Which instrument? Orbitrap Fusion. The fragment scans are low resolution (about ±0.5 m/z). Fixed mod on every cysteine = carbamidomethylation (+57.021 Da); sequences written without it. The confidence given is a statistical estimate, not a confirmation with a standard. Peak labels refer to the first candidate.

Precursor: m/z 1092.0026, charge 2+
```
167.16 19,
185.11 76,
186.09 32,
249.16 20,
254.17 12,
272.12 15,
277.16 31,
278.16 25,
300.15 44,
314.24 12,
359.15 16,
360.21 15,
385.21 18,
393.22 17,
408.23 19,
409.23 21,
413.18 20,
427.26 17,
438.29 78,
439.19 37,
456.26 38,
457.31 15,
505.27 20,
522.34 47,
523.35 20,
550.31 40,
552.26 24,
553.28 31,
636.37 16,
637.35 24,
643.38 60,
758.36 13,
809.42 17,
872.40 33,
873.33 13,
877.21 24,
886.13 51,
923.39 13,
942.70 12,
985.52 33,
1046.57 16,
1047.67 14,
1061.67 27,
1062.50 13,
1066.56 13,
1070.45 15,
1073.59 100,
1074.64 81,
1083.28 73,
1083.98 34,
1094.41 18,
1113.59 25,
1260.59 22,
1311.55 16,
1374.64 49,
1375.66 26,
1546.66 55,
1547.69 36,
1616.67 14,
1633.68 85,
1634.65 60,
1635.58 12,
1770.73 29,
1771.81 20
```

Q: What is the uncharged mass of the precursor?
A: Neutral mass = 2 × (m/z − 1.00728) = 2181.991 Da.

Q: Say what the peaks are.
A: [(167.16, "y1-H2O"), (185.11, "y1"), (272.12, "a3"), (300.15, "b3"), (314.24, "y2"), (385.21, "a4"), (409.23, "y3-H2O"), (413.18, "b4"), (427.26, "y3"), (550.31, "b5"), (637.35, "b6"), (643.38, "y5"), (758.36, "y6"), (809.42, "b8"), (872.40, "y7"), (873.33, "y7 isotope"), (886.13, "y15 2+"), (923.39, "b9"), (942.70, "y16 2+"), (985.52, "y8"), (1070.45, "b10"), (1083.28, "prec-H2O 2+"), (1083.98, "prec-NH3 2+"), (1113.59, "y9"), (1260.59, "y10"), (1311.55, "b12"), (1374.64, "y11"), (1375.66, "y11 isotope"), (1546.66, "y13"), (1547.69, "y13 isotope"), (1616.67, "y14-NH3"), (1633.68, "y14"), (1634.65, "y14 isotope"), (1770.73, "y15"), (1771.81, "y15 isotope")]

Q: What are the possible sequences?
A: ANNLHSGDNFQLNDSEIER[+10.0083]
ID confidence: secure, 99%

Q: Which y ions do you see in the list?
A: y1, y2, y3, y5, y6, y7, y8, y9, y10, y11, y13, y14, y15 and y16.

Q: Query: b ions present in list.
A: b3, b4, b5, b6, b8, b9, b10 and b12.

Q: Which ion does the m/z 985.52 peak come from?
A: Peak at m/z 985.52, assigned y8: the last 8 residues (LNDSEIER), charge 1+.